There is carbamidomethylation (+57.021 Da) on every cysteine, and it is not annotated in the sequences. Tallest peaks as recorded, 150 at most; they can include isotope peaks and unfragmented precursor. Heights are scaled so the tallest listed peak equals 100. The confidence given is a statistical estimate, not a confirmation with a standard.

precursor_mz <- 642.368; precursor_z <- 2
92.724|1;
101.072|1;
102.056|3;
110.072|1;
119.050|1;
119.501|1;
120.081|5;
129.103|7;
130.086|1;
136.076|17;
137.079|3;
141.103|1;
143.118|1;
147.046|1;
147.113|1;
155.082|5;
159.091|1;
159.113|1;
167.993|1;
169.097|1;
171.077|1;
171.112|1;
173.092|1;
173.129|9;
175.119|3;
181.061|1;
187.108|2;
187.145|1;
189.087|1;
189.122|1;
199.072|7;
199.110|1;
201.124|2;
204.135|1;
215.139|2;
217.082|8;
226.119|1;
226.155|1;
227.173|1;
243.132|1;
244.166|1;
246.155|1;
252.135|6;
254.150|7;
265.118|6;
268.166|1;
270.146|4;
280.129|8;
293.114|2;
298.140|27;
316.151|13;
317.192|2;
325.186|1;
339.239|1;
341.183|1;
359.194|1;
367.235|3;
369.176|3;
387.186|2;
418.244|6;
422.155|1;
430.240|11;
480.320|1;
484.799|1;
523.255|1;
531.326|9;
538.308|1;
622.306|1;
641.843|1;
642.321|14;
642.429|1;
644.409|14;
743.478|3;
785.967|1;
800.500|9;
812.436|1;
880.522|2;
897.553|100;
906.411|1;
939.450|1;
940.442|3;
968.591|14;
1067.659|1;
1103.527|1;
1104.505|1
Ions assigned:
| m/z | ion |
|---|---|
| 175.12 | y1 +R |
| 246.16 | y2 +A |
| 317.19 | y3 +A |
| 418.24 | y4 +T |
| 531.33 | y5 +L |
| 644.41 | y6 +I |
| 743.48 | y7 +V |
| 800.50 | y8 +G |
| 897.55 | y9 +P |
| 968.59 | y10 +A |
| 484.80 | y10²⁺ |
| 1067.66 | y11 +V |
| 217.08 | b2 +ES |
| 316.15 | b3 +V |
| 387.19 | b4 +A |
| 880.52 | y9-NH3 |
| 199.07 | b2-H2O |
| 298.14 | b3-H2O |
| 369.18 | b4-H2O |
| 523.26 | b6-H2O |
| 102.06 | a1 |
| 189.09 | a2 |
| 359.19 | a4 |
| 141.10 | internal AP-CO |
| 143.12 | internal VA-CO |
| 155.08 | internal PG |
| 159.11 | internal SV-CO |
| 169.10 | internal AP |
| 171.11 | internal VA |
| 173.09 | internal TA |
| 187.11 | internal SV |
| 187.15 | internal LT-CO |
| 215.14 | internal LT |
| 226.12 | internal APG |
| 227.17 | internal IL |
| 254.15 | internal PGV |
| 268.17 | internal VAP |
| 325.19 | internal VAPG |
| 367.24 | internal PGVI |
| 480.32 | internal PGVIL |
Matches:
#1 ESVAPGVILTAAR, 99%
PTMs: none
Molecular formula: C56H98N16O18
Share of listed intensity explained: 68%
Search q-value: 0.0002
Neutral mass: 1282.721 Da

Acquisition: Source species: Verticillium dahliae JR2. Digestion of the proteins employed trypsin. The spectra were recorded on Q Exactive HF. The peak lists were processed by MaxQuant, which moves fragments of known charge to their 1+ m/z.